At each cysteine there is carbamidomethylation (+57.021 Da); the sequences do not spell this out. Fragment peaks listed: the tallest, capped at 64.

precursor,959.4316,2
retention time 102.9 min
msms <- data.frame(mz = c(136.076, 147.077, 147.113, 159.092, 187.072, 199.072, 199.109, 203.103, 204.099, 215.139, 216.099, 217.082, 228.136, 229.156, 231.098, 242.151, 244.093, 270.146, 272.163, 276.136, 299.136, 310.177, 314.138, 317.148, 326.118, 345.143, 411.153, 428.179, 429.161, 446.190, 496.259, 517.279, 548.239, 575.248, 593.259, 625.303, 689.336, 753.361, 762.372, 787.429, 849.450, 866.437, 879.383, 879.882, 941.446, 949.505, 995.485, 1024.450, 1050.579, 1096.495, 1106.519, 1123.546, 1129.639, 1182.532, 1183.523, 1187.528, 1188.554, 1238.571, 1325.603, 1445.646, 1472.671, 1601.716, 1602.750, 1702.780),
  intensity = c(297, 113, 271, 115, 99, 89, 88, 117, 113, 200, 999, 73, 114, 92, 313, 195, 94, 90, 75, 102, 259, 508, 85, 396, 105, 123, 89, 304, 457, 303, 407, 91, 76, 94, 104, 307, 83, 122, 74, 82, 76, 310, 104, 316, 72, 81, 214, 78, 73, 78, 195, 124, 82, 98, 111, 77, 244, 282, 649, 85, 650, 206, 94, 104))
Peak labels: {"b2": 216.099, "y11": 1472.671, "y10": 1325.603, "y2": 310.177, "b4-NH3": 429.161, "y3": 496.259, "b3": 317.148, "TE internal": 231.098, "y6": 866.437, "y4": 625.303, "b4-H2O": 428.179, "b4": 446.190, "immonium Y": 136.076, "y9": 1238.571, "y1": 147.113, "b3-H2O": 299.136, "y7": 995.485, "y12": 1601.716, "LQ internal": 242.151, "y8-NH3": 1106.519, "y8": 1123.546, "NTE internal": 345.143, "y5": 753.361, "TE-CO internal": 203.103, "immonium W": 159.092, "y13": 1702.780, "b5": 593.259, "DQ internal": 244.093, "b5-H2O": 575.248, "b2-NH3": 199.072}
Putative IDs:
- TNTEFSDQELQEWYK - 99%
Modified residues: none
Molecular formula: C85H120N20O31
Calculated monoisotopic mass: 1916.8428 Da
Share of listed intensity explained: 71%
Backbone bonds with an ion: 13 of 14
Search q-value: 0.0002

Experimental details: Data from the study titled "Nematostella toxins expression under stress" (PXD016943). Material from Nematostella vectensis was analysed. Sample conditions: material: whole polyps (3 females pooled); strain: North Carolina population; treatment: control (20 °C, normal conditions). Protease for the digest: trypsin. Instrument used: Q Exactive. Fragmentation used: HCD.